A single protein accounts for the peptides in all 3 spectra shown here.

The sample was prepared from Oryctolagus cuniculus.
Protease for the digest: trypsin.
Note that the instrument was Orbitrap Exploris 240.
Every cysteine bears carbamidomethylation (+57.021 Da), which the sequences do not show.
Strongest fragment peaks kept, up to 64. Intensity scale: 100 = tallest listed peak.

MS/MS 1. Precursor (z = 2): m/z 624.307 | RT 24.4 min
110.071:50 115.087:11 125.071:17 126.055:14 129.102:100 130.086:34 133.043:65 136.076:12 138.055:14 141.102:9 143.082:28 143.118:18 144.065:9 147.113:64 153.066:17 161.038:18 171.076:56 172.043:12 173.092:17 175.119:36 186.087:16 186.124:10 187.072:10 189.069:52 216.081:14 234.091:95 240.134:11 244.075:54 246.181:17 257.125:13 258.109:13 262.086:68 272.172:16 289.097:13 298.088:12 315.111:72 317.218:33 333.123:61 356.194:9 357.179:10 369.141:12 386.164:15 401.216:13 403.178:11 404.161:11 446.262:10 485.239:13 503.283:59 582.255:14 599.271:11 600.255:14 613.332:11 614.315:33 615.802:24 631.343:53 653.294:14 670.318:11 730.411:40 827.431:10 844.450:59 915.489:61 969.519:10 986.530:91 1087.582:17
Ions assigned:
- 147.113: y1
- 246.181: y2
- 317.218: y3
- 446.262: y4
- 503.283: y5
- 631.343: y6
- 730.411: y7
- 844.450: y8
- 915.489: y9
- 986.530: y10
- 1087.582: y11
- 262.086: b2
- 333.123: b3
- 404.161: b4
- 129.102: y1-H2O
- 130.086: y1-NH3
- 613.332: y6-H2O
- 614.315: y6-NH3
- 827.431: y8-NH3
- 244.075: b2-H2O
- 315.111: b3-H2O
- 133.043: a1
- 234.091: a2
- 115.087: internal AA-CO
- 143.082: internal AA
- 173.092: internal TA
- 186.087: internal AN
- 187.072: internal GE
- 257.125: internal AAN
- 258.109: internal GEA
- 356.194: internal AANV
- 357.179: internal GEAV
- 386.164: internal QGEA
Leading candidate: CTAANVQGEAVK
How sure: 0.99
Next best: none found

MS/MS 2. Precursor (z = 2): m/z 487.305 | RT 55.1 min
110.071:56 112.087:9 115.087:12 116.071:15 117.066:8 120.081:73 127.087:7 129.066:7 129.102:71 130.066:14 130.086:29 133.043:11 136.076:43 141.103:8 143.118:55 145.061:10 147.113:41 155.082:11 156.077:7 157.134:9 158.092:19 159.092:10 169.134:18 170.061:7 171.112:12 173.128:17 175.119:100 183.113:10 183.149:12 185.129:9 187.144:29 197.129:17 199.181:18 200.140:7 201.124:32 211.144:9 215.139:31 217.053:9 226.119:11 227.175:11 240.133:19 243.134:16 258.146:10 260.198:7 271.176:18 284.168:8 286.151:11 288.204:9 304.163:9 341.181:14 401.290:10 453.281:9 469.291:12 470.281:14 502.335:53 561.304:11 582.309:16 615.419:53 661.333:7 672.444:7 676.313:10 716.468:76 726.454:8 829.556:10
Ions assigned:
- 175.119: y1
- 288.204: y2
- 401.290: y3
- 502.335: y4
- 615.419: y5
- 716.468: y6
- 829.556: y7
- 145.061: b2
- 258.146: b3
- 158.092: y1-NH3
- 271.176: y2-NH3
- 240.133: b3-H2O
- 341.181: b4-H2O
- 117.066: a2
- 112.087: immonium R-NH3
Leading candidate: GSLTLTLLR
How sure: 0.99
Next best: none found

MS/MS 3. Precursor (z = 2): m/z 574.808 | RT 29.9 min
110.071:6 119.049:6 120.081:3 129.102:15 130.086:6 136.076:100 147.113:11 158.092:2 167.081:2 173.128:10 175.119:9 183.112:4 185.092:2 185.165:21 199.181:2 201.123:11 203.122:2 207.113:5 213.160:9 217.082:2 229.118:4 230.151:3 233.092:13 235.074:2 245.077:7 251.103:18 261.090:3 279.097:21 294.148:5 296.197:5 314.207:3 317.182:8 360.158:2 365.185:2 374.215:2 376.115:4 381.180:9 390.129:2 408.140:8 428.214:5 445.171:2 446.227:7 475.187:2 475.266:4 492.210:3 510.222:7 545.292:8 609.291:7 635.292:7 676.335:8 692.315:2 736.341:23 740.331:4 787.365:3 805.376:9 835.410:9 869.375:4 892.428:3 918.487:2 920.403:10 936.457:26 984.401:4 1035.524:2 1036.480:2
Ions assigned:
- 175.119: y1
- 374.215: y4
- 475.266: y5
- 635.292: y6
- 736.341: y7
- 835.410: y8
- 936.457: y9
- 1035.524: y10
- 213.160: b2
- 314.207: b3
- 158.092: y1-NH3
- 360.158: y7-NH3++
- 296.197: b3-H2O
- 185.165: a2
Leading candidate: LVTVTCTAGAR
How sure: 0.99
Next best: none found
Probable second peptide in the scan: YDEMVESM(ox)K, charge 2, m/z 574.24; its peaks: y1 147.113, b2 279.097, y2 294.148, y3 381.180, b3 408.140, y4 510.222, y5 609.291, y6 740.331, y7 869.375, y8 984.401

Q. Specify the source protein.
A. Intercellular adhesion molecule 5 (ICAM5, Q28730).

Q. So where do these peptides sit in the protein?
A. GSLTLTLLR (148-156), LVTVTCTAGAR (334-344), CTAANVQGEAVK (465-476).

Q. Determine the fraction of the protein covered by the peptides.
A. They cover 4% of the protein, 32 of its 912 residues.